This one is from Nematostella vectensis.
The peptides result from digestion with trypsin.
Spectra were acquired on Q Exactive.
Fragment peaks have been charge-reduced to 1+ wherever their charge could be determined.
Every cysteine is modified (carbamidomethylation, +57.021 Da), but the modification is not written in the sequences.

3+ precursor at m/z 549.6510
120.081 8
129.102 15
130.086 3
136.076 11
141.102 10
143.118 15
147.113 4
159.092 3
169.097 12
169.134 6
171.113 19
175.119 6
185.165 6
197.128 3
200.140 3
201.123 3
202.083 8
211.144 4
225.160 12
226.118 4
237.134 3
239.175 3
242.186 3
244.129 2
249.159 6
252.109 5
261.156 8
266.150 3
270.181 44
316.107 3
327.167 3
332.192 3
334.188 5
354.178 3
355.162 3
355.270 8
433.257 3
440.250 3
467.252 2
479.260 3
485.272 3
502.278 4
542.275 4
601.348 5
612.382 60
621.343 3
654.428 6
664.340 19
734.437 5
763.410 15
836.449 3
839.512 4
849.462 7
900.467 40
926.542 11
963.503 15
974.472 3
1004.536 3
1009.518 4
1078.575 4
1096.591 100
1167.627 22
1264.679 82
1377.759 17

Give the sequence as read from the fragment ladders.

With m/z 549.6510 and charge 3+, the precursor has a neutral mass of 1645.931 Da.

y series, reading in from the C-terminus, initial value water plus a proton (19.018):
y1 147.113: +128.095 = K
y2 261.156: +114.043 = N
y3 332.192: +71.036 = A
y4 479.260: +147.068 = F
y6 664.340: +185.080 = possibly A + N, or G + Q (order not shown)
y7 763.410: +99.070 = V
y8 900.467: +137.057 = H
y10 1096.591: +196.124 = possibly P + V (order not shown)
y11 1167.627: +71.036 = A
y12 1264.679: +97.052 = P
y13 1377.759: +113.080 = L/I
From the last y ion up to MH+: 269.18 = possibly L/I + R (order not shown)

b ladder as read from the N-terminus, with a proton (1.007) as the base:
b2 171.113: +170.106 = possibly A + V, or G + L/I (order not shown)
b3 270.181: +99.068 = V

Sequence with mass gaps: (170.106 Da)VLPA(196.124 Da)HV(185.080 Da)FANK. Any L could be I.

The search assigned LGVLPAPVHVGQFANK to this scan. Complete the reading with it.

- LG: calculated 170.106, observed 170.106
- PV: calculated 196.121, observed 196.124
- GQ: calculated 185.080, observed 185.080
The whole peptide comes to 1645.930 Da, against 1645.931 measured.

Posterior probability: 99%
Fragment annotation: 147.113 y1; 261.156 y2; 332.192 y3; 479.260 y4; 664.340 y6; 763.410 y7; 900.467 y8; 1096.591 y10; 1167.627 y11; 1264.679 y12; 1377.759 y13; 171.113 b2; 270.181 b3; 129.102 y1-H2O; 130.086 y1-NH3; 244.129 y2-NH3; 143.118 a2; 242.186 a3; 141.102 internal PA-CO; 169.097 internal PA; 169.134 internal PV-CO; 197.128 internal PV; 211.144 internal LP; 237.134 internal VH; 266.150 internal PAP; 334.188 internal PVH; 433.257 internal PVHV; 502.278 internal PAPVH; 601.348 internal PAPVHV; 120.081 imm F